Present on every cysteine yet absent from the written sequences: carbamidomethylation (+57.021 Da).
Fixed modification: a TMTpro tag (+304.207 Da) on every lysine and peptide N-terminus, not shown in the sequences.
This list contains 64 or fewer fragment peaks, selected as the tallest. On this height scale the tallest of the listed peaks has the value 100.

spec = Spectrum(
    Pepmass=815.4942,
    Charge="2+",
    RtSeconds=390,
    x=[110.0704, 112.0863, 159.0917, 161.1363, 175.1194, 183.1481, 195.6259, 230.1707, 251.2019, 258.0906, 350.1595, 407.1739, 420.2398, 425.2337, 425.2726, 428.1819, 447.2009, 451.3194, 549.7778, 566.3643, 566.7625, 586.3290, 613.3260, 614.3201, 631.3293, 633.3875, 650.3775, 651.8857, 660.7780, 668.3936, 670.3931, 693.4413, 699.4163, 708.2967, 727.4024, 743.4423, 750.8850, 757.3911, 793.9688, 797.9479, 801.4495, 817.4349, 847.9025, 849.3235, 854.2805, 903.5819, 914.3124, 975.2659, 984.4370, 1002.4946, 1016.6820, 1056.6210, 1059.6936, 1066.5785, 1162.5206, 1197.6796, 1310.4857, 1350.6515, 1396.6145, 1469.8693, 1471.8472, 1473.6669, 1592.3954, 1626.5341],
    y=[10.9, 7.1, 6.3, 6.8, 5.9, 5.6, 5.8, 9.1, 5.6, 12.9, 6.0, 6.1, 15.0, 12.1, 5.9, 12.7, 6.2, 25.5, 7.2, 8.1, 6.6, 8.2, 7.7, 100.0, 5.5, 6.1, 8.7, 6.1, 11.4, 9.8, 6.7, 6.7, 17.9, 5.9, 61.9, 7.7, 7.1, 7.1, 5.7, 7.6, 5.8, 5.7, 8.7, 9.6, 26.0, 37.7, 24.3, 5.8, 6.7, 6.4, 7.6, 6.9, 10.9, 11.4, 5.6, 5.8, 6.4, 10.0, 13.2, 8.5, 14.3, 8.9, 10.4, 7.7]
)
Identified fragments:
m/z 110.0704: imm H
m/z 420.2398: b1
m/z 451.3194: y1
m/z 586.3290: a3
m/z 614.3201: b3
m/z 693.4413: y3
m/z 727.4024: b4
m/z 903.5819: y5
m/z 1066.5785: b7
Ranking:
1. DGHLPIEIK	98%
PTMs: only the fixed ones
Theoretical neutral mass: 1628.9747 Da
Mass error: -0.5 ppm
Explained intensity: 37%
Protein match: Nicotinamide phosphoribosyltransferase (NAMPT, P43490)
Organism: Homo sapiens
Observed mass: 1628.974 Da
Specificity: one end was not made by the enzyme
Residues whose order the peaks leave open: G2-H3, P5-I6

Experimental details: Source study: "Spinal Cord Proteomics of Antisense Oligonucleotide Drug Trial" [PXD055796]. Organism(s): Homo sapiens. The sample: run type: fraction series; material: spinal cord tissue; extract: high-pH reversed-phase peptide fraction; fraction: 86. Enzymatic digestion was performed using trypsin. For these measurements the instrument was Orbitrap Astral and fragmentation was done by HCD.